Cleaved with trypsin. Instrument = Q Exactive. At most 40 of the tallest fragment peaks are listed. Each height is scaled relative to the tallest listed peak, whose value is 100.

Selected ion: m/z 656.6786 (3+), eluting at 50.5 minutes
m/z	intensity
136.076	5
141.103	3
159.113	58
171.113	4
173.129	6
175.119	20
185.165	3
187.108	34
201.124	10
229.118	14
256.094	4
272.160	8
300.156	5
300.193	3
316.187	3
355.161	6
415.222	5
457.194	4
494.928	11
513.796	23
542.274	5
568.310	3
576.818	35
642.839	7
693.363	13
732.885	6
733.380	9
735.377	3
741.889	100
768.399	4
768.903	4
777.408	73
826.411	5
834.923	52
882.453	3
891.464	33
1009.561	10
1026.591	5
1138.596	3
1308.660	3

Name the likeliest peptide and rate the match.
SVIDAPTEEPWGLRIER (firm, 99%)

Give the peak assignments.
y1 (175.119), y8 (1026.591), y8++ (513.796), y10++ (642.839), y11++ (693.363), y12++ (741.889), y13++ (777.408), y14++ (834.923), y15++ (891.464), b2 (187.108), b3 (300.193), b4 (415.222), y8-NH3 (1009.561), y9-NH3 (1138.596), y12-H2O++ (732.885), y12-NH3++ (733.380), y13-H2O++ (768.399), y14-NH3++ (826.411), y15-H2O++ (882.453), a2 (159.113), int. GL (171.113), int. ID-CO (201.124), int. ID (229.118), int. IDA (300.156), int. PTEE (457.194), y13-H2O++ iso1 (768.903)

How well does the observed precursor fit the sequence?
The m/z calculates to 656.6777, so the error is +1.4 ppm.

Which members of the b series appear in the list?
b2, b3 and b4.

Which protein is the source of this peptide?
Membrane protease subunit, stomatin/prohibitin homolog (FRAAL4044, Q0RII2), residues 144 to 160.